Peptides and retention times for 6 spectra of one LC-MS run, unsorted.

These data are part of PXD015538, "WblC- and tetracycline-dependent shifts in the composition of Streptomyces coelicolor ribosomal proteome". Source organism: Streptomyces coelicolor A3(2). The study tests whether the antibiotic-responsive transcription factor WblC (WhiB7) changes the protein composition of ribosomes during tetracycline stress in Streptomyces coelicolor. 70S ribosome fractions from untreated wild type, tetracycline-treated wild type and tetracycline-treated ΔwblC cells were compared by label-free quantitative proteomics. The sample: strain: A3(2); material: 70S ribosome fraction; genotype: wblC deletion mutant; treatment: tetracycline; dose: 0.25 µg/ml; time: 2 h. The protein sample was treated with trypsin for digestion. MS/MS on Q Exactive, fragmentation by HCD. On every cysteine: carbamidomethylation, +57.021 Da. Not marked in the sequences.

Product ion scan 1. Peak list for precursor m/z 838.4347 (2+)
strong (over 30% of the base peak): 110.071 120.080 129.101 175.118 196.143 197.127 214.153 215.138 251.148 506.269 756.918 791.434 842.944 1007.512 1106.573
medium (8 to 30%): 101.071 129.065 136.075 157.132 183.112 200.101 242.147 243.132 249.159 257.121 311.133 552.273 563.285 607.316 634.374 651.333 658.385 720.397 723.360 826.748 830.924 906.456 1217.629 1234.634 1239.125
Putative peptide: ELAQQVTDALTPYAR - 99%
Assigned peaks: y9 = 1007.512, y4 = 506.269, y10 = 1106.573, y1 = 175.118, y7 = 791.434, a2 = 215.138, b2 = 243.132, y5 = 607.316, y8 = 906.456, internal-AQ = 200.101, y6 = 720.397, Y immonium = 136.075, Q immonium = 101.071, b5-H2O = 552.273, internal-QQ = 257.121, b6-H2O = 651.333, y11 = 1234.634
Recorded at 65.6 min

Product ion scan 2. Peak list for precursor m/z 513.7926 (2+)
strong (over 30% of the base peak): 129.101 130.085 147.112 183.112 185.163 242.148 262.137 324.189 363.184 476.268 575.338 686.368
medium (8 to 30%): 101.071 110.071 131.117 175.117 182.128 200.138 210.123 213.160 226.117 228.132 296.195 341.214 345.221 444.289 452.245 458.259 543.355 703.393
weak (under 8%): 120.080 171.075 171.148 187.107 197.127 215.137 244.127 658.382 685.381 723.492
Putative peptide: [-17.0265]-QVLQVITDK - 99%
Assigned peaks: y3 = 363.184, y1-H2O = 129.101, y1 = 147.112, a2 = 183.112, internal-LQ = 242.148, y2 = 262.137, y4 = 476.268, y1-NH3 = 130.085, y5 = 575.338, b3 = 324.189, y6-NH3 = 686.368, internal-VL-CO = 185.163, Q immonium = 101.071, internal-VLQ = 341.214, y6 = 703.393, a3 = 296.195, internal-QV = 228.132, y4-H2O = 458.259, internal-QV-CO = 200.138, internal-VL = 213.160, b4 = 452.245, internal-IT-H2O = 197.127, y2-H2O = 244.127, y6-H2O = 685.381, internal-IT = 215.137
Recorded at 66.0 min

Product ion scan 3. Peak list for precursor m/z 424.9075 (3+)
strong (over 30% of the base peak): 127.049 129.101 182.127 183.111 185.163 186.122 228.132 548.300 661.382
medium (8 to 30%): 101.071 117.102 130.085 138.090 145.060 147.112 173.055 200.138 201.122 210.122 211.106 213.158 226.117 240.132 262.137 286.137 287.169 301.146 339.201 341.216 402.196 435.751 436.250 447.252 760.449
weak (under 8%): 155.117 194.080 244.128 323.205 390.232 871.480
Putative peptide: GDLVQVITGKDK - 99%
Assigned peaks: y1-H2O = 129.101, y5 = 548.300, y6 = 661.382, y2 = 262.137, y4 = 447.252, Q immonium = 101.071, y7 = 760.449, internal-TGKD = 402.196, a2 = 145.060, internal-TGK = 287.169, y1-NH3 = 130.085, b2 = 173.055, b3 = 286.137, y1 = 147.112, internal-GKD = 301.146, y8-H2O^2+i = 436.250, y8-H2O^2 = 435.751, internal-LVQ = 341.216, y2-H2O = 244.128, y8-NH3 = 871.480, y3 = 390.232
Recorded at 51.9 min

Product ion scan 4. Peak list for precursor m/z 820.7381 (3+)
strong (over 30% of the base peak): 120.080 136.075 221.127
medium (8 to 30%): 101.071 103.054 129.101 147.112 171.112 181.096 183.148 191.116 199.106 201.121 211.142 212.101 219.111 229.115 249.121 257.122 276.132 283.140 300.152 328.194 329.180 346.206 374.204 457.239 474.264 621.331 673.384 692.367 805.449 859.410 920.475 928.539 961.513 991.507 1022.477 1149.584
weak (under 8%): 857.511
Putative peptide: TFSDPTPLYFAAGTADLAFQQAK - 99%
Assigned peaks: F immonium = 120.080, a2 = 221.127, Y immonium = 136.075, b2 = 249.121, internal-PL = 211.142, y6 = 692.367, y5 = 621.331, y3 = 346.206, y8 = 920.475, internal-PL-CO = 183.148, internal-PLY = 374.204, y1-H2O = 129.101, y4-NH3 = 457.239, y11 = 1149.584, internal-QQ = 257.122, y1 = 147.112, internal-FA = 219.111, y3-H2O = 328.194, y7 = 805.449, Q immonium = 101.071, internal-FA-CO = 191.116, internal-DL = 229.115, b8 = 859.410, b9 = 1022.477, y3-NH3 = 329.180, internal-ADL = 300.152, internal-FQ = 276.132, y9 = 991.507, y2-NH3 = 201.121, internal-PT-CO = 171.112, y4 = 474.264, internal-PT-H2O = 181.096, internal-PT = 199.106
Recorded at 96.4 min

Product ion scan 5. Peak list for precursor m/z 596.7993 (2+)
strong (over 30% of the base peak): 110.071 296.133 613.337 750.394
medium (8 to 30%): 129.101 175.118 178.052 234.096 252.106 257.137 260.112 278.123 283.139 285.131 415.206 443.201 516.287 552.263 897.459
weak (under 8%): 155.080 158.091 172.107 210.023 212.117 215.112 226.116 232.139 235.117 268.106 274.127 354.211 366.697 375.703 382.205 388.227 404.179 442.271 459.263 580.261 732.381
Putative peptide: GTHFHPGAGVGR - 99%
Assigned peaks: y7 = 613.337, H immonium = 110.071, b3 = 296.133, y8 = 750.394, y9 = 897.459, internal-HF = 285.131, y1 = 175.118, internal-HF-CO = 257.137, b4 = 443.201, b3-H2O = 278.123, y6 = 516.287, a4 = 415.206, a5 = 552.263, internal-PGAG = 283.139, b5 = 580.261, internal-PG = 155.080, internal-PGA = 226.116, y1-NH3 = 158.091, internal-PGAGV = 382.205, internal-HP = 235.117, y2-NH3 = 215.112, y4 = 388.227, y8^2 = 375.703, y2 = 232.139, y5 = 459.263
Recorded at 10.8 min

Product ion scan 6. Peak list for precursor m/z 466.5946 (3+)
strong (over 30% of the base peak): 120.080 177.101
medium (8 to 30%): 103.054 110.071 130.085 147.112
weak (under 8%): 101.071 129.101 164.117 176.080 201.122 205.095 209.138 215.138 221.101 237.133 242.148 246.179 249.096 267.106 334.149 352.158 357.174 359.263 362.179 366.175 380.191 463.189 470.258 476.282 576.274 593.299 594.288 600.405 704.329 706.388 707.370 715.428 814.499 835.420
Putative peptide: GFLEHVDLQLVK - 99%
Assigned peaks: F immonium = 120.080, a2 = 177.101, H immonium = 110.071, y1-NH3 = 130.085, y1 = 147.112, internal-EH-H2O = 249.096, y1-H2O = 129.101, internal-LEH = 380.191, internal-HV-CO = 209.138, y7 = 814.499, y6 = 715.428, internal-EH = 267.106, internal-HV = 237.133, y2 = 246.179, internal-DLQ = 357.174, y8^2 = 476.282, internal-LQ = 242.148, Q immonium = 101.071, internal-HVD = 352.158, b2 = 205.095, internal-DLQL = 470.258, y5 = 600.405, internal-LEH-H2O = 362.179, y3 = 359.263, internal-EHV = 366.175
Recorded at 74.2 min